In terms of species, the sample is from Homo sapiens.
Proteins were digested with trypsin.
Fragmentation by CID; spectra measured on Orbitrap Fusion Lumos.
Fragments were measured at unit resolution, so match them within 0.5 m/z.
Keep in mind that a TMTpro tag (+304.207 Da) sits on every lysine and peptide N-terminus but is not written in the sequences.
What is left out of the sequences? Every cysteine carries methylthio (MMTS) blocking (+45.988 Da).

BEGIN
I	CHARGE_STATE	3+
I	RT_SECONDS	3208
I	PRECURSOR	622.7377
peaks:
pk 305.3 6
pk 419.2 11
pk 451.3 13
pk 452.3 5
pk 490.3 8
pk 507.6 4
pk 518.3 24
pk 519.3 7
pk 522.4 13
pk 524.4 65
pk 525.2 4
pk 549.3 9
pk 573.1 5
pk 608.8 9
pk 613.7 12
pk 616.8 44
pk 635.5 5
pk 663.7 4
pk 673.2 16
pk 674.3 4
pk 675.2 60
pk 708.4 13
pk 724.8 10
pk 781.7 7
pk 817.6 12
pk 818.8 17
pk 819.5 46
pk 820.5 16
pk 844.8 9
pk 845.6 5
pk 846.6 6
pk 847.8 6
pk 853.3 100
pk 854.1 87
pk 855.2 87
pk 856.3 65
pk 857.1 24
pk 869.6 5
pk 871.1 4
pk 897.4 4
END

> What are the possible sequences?
NVPKPSLAK
Match confidence: almost certain
Not ruled out: none in contention

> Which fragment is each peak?
419.2 b1 | 451.3 y1 | 452.3 y1 isotope | 490.3 a2 | 518.3 b2 | 519.3 b2 isotope | 522.4 y2 | 524.4 b4++ | 573.1 b5++ | 635.5 y3 | 673.2 b7++ | 675.2 y7++ | 708.4 b8++ | 724.8 y8++ | 819.5 y5 | 820.5 y5 isotope